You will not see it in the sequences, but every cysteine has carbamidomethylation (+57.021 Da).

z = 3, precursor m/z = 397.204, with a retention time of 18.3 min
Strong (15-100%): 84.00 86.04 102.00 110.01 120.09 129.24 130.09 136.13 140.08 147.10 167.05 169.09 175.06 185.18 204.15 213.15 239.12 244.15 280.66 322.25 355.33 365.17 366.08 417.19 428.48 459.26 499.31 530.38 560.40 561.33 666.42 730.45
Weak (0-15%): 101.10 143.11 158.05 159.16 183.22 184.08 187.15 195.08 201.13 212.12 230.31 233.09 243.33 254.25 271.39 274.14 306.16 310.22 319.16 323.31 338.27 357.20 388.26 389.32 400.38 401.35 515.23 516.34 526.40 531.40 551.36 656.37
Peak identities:
175.06,y1
322.25,y2
459.26,y3
560.40,y4
730.45,y6
212.12,b2-H2O
213.15,b2-NH3
101.10,a1
86.04,immonium L/I
120.09,immonium F
561.33,y4 isotope
Rank 1: QTETGITHFR (very high)
PTMs: none | Chemical formula: C51H80N16O17 | Monoisotopic mass: 1188.5887 Da | Explained intensity: 27% | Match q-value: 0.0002 | Source protein: Pre-mRNA processing splicing factor PRP8 (PRP8, A0A125YYU2) | Protein's organism: Toxoplasma gondii | Neutral mass: 1188.590 Da

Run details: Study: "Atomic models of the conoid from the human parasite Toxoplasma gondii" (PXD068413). The sample analysed here came from Toxoplasma gondii. The protein sample was treated with trypsin for digestion. Mass spectrometer: Orbitrap Eclipse. Fragment m/z values are accurate only to about 0.5.